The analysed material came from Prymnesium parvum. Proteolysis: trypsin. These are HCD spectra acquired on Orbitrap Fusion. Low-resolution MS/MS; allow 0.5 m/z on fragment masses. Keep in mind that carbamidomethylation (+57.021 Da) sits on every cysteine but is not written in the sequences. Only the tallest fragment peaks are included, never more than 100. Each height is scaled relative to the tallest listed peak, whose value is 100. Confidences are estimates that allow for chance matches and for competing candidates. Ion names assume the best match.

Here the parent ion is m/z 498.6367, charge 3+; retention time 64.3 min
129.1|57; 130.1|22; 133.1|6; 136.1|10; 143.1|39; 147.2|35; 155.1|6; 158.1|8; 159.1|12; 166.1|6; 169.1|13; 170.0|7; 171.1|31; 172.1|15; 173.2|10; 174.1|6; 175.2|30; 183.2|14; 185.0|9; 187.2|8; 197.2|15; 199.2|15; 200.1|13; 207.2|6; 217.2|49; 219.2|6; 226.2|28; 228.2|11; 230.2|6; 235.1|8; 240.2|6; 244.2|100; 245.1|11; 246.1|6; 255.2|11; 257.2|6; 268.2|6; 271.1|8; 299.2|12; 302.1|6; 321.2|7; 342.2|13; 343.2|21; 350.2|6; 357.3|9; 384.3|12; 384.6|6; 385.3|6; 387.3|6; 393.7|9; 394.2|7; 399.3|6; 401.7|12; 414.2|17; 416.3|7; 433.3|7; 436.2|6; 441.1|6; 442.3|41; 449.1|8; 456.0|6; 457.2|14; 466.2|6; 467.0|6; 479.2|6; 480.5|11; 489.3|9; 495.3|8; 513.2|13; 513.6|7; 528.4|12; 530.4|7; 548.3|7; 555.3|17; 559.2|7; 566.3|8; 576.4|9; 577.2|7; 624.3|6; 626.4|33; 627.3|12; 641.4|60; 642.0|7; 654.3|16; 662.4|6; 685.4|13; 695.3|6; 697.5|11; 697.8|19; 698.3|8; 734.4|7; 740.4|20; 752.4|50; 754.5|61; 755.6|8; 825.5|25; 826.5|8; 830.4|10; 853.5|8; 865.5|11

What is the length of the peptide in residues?
Length: 14 residues.

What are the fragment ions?
y1-H2O	129.1
y1	147.2
b2	226.2
y2-H2O	228.2
b5(2+)	257.2
y3	343.2
b4 or y4	414.2
b5-H2O	495.3
b5	513.2
y5	528.4
b11(2+)	576.4
y6	641.4
b7	740.4
y7	754.5
y7 iso1	755.6

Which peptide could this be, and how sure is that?
KPSTVQVILNAPVK (prob. 99%)

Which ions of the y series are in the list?
y1, y3, y5, y6 and y7.

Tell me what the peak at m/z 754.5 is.
That peak, m/z 754.5, is y7: the last 7 residues (ILNAPVK), charge 1+.

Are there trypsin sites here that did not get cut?
No missed sites.

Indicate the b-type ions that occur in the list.
b2, b5, b7 and b11.